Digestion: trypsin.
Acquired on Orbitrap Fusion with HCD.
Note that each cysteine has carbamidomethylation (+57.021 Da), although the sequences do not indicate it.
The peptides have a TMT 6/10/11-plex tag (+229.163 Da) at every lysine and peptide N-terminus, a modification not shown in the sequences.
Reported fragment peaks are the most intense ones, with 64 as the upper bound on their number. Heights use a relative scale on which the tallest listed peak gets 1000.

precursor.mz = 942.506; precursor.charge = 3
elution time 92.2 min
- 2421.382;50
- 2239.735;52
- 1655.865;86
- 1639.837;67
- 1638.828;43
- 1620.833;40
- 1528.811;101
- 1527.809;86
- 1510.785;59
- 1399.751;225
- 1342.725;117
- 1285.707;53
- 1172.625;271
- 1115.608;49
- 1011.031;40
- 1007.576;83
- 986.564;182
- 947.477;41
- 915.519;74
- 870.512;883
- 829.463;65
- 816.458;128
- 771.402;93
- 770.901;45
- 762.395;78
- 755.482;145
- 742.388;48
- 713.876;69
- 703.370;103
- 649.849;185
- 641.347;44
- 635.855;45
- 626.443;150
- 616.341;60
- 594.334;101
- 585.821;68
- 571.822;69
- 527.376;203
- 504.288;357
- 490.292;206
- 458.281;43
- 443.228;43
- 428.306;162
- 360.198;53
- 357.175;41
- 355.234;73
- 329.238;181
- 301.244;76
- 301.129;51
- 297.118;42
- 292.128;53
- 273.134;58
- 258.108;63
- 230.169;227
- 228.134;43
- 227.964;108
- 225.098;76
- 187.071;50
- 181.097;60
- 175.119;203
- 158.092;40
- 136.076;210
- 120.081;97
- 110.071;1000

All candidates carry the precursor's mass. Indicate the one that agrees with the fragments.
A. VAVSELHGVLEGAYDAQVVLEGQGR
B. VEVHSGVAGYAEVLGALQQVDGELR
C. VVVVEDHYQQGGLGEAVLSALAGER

C - VVVVEDHYQQGGLGEAVLSALAGER. Matched b and y ions per candidate: 4 for A, 5 for B and 27 for C.

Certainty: 99%
Annotated peaks: 110.071 [imm H], 136.076 [imm Y], 158.092 [y1-NH3], 175.119 [y1], 181.097 [y3 2+], 187.071 [internal GE], 228.134 [internal GGL], 230.169 [cleaved tag], 258.108 [internal GEA], 273.134 [internal HY-CO], 292.128 [internal YQ], 301.129 [internal HY], 301.244 [a1], 329.238 [b1], 357.175 [internal GLGE], 428.306 [b2], 504.288 [b7 2+], 527.376 [b3], 585.821 [b8 2+], 616.341 [y6], 626.443 [b4], 649.849 [b9 2+], 703.370 [y7], 713.876 [b10 2+], 742.388 [b11 2+], 755.482 [b5], 770.901 [b12 2+], 816.458 [y8], 870.512 [b6], 915.519 [y9], 947.477 [b16-NH3 2+], 986.564 [y10], 1007.576 [b7], 1115.608 [y11], 1172.625 [y12], 1285.707 [y13], 1342.725 [y14], 1399.751 [y15], 1510.785 [y16-NH3], 1527.809 [y16], 1528.811 [y16 13C], 1638.828 [y17-NH3], 1639.837 [y17-NH3 13C], 1655.865 [y17]